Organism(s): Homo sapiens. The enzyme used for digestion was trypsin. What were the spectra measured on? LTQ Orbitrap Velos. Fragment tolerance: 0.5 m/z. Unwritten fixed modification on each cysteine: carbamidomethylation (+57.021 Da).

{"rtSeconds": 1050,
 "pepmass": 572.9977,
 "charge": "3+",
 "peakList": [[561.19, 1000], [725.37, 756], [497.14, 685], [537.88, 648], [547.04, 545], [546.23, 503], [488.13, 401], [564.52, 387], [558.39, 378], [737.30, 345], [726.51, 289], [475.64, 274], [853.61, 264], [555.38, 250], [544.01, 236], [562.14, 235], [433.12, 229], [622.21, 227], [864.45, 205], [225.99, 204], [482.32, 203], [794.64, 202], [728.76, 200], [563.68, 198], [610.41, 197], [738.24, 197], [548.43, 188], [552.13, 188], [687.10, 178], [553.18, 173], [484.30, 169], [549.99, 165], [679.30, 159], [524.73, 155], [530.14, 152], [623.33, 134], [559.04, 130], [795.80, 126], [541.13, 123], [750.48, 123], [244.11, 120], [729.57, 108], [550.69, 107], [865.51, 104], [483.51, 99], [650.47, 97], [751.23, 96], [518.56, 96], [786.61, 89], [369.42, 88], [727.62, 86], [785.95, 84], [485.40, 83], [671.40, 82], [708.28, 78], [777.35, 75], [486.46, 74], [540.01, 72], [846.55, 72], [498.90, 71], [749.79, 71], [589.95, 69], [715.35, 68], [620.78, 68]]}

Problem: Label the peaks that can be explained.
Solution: 244.11 is y2, 482.32 is b4, 484.30 is b8^2+, 497.14 is y8^2+, 548.43 is b9^2+, 610.41 is b5, 620.78 is b10-H2O^2+, 622.21 is y5, 687.10 is b11^2+, 715.35 is y12-H2O^2+, 725.37 is b6, 726.51 is b6 isotope, 737.30 is b12^2+, 750.48 is y6, 785.95 is b13^2+, 853.61 is b7, 864.45 is y7, 865.51 is y7 isotope

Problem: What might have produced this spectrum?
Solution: {"RLVIQDKNKYNTPK": 0.99}